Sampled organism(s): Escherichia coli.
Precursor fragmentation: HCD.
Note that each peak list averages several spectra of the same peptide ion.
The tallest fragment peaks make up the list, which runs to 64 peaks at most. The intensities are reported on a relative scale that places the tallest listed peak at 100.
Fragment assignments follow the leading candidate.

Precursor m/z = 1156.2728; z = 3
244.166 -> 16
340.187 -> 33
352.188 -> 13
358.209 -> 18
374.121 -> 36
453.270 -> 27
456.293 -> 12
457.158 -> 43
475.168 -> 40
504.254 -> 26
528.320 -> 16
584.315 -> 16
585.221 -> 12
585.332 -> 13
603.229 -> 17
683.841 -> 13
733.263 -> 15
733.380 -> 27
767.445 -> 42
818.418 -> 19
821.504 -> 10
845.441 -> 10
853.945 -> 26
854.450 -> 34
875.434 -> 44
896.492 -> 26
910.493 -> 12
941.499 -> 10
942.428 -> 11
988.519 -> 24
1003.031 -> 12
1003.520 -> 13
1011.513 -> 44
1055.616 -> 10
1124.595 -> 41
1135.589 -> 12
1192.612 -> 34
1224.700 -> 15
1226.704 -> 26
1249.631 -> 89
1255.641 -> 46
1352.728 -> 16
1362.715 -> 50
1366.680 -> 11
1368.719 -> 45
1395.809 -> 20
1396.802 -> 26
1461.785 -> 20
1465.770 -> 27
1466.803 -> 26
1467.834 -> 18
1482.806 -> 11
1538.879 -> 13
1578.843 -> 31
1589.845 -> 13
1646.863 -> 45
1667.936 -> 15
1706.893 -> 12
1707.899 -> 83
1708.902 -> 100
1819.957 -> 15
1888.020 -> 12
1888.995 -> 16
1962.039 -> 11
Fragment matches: 504.254 = y6, 818.418 = y9 +NTV, 875.434 = y10 +G, 988.519 = y11 +L, 1135.589 = y12 +F, 1192.612 = y13 +G, 1249.631 = y14 +G, 1362.715 = y15 +L, 1461.785 = y16 +V, 1589.845 = y18 +GA, 1646.863 = y19 +G, 1888.020 = y22 +GAI, 821.504 = b7, 1003.520 = b21 2+, 845.441 = b17-H2O 2+, 1888.995 = y22 M+1
Call: VRPVQIQGGDDSN(deam)VIGAIGGAVLGGFLGNTVGGGTGR
Estimated confidence: 90%
Other possibilities: n/a
Mods: deamidation on N13; Molecular formula: C148H244N46O50; Monoisotopic mass: 3465.7964 Da; Bonds covered: 13 of 36; Protein's organism: Escherichia coli